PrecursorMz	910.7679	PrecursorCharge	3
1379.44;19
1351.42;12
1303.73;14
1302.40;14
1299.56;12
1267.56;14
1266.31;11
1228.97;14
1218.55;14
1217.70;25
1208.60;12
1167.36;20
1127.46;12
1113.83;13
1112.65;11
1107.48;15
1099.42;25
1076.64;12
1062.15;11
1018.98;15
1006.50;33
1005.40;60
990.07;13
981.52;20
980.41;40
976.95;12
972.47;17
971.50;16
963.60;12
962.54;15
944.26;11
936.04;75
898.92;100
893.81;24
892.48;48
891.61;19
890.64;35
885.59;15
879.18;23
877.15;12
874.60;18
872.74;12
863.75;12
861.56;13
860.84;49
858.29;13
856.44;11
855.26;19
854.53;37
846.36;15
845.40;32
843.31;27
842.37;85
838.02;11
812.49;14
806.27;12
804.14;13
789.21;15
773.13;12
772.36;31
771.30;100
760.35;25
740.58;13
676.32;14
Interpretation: VDGDVCSLNEFSITGSTYAPEGEVLK - 0.90
PTMs: none
Calculated monoisotopic mass: 2729.2742 Da
Intensity explained: 38%
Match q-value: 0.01
Neutral mass: 2729.282 Da
Order not shown by the fragments: V1-L8, N9-S12, T14-T17, P20-K26
Labelled peaks:
ion	m/z
y7	771.30
y8	842.37
b18-18^2+	936.04
y9	1005.40
b19^2+	980.41
b17-18^2+	854.53
y9 M+1	1006.50
y7 M+1	772.36
y8 M+1	843.31
b13	1379.44
y18^2+ or b19-18^2+	971.50
b8	789.21
y13^2+ or b7	676.32
b12	1266.31

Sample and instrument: Digest: trypsin. Fragmentation type: CID. Expect fragment mass errors of up to 0.5 m/z.